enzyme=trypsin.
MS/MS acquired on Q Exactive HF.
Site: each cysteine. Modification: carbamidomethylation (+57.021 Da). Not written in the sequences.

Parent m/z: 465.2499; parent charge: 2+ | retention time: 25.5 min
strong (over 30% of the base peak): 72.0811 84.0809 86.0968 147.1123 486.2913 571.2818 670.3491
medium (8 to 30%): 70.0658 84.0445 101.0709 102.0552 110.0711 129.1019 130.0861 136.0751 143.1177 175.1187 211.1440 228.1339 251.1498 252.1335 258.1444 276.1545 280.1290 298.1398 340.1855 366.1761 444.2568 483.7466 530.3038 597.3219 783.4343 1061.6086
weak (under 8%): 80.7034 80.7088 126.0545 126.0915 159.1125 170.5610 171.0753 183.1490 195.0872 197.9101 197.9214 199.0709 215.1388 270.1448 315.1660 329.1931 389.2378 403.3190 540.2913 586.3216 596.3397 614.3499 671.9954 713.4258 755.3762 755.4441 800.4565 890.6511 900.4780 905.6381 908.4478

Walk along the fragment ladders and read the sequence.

Taking the precursor at m/z 465.2499 with its charge of 2+, we get a neutral mass of 928.485 Da.

Beginning at water plus a proton (19.018), read the y ions from the C-terminus:
y1 147.1123: +128.0945 = K
y2 276.1545: +129.0422 = E
y3 389.2378: +113.0833 = L/I
y4 486.2913: +97.0535 = P
y5 614.3499: +128.0586 = Q
y6 713.4258: +99.0759 = V
y7 800.4565: +87.0307 = S
Delta mass, final y ion to intact peptide (MH+): 129.04 = E

ESVQPLEK, calculated mass 928.487 Da, is the peptide that was matched. Telling L from I takes more than these masses.

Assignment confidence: 99%
Assignments: 70.0658 -> Imm-P, 72.0811 -> Imm-V, 84.0445 -> Imm-E-H2O, 84.0809 -> Imm-K-NH3, 86.0968 -> Imm-L/I, 101.0709 -> Imm-Q, 102.0552 -> a_1, 129.1019 -> y_1-H2O, 130.0861 -> y_1-NH3, 147.1123 -> y_1, 183.1490 -> int. PL-CO, 199.0709 -> b_2-H2O, 211.1440 -> int. PL, 228.1339 -> int. VQ, 258.1444 -> y_2-H2O, 276.1545 -> y_2, 298.1398 -> b_3-H2O, 315.1660 -> int. SVQ, 340.1855 -> int. PLE, 389.2378 -> y_3, 486.2913 -> y_4, 596.3397 -> y_5-H2O, 597.3219 -> y_5-NH3, 614.3499 -> y_5, 713.4258 -> y_6, 800.4565 -> y_7